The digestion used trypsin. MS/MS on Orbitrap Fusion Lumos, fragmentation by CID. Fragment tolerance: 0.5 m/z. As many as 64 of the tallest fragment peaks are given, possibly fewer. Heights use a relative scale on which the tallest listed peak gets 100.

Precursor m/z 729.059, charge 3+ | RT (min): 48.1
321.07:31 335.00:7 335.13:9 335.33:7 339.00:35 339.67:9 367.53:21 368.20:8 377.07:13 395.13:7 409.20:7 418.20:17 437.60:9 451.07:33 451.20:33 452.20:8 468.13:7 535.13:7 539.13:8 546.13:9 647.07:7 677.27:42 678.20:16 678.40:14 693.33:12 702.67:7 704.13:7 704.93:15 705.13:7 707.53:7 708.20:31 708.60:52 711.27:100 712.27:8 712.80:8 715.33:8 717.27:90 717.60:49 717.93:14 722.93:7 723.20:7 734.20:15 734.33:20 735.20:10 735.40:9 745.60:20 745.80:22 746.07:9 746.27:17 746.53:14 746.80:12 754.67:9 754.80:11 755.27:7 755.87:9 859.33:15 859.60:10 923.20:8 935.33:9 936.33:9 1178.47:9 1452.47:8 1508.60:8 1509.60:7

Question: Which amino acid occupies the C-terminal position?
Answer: Residue: lysine (K).

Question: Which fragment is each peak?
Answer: y1+ +K[+304.2071] = 451.07, y3+ +PE = 677.27, y3++ = 339.00, y4+ +G = 734.33, y4++ = 367.53, b1+ +[+304.2071]-I = 418.20, b2+ +Q = 546.13, b3+ +F = 693.33, b4+ +K[+114.0317] = 935.33, b4++ = 468.13, b6+ +QD = 1178.47, b10+ = 1508.60, b10++ = 754.80, y6-H2O++ = 437.60, b10-H2O++ = 745.80, b9-H2O++ or y4-NH3+ = 717.27, b12-NH3++ or b12-H2O++ = 859.33, precursor-H2O+++ = 722.93, y3+ 13C = 678.20, y4+ 13C = 735.20, b10+ 13C = 1509.60

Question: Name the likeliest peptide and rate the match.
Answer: [+304.2071]-IQFK[+114.0317]QDDGTGPEK[+304.2071]
Match probability: 90%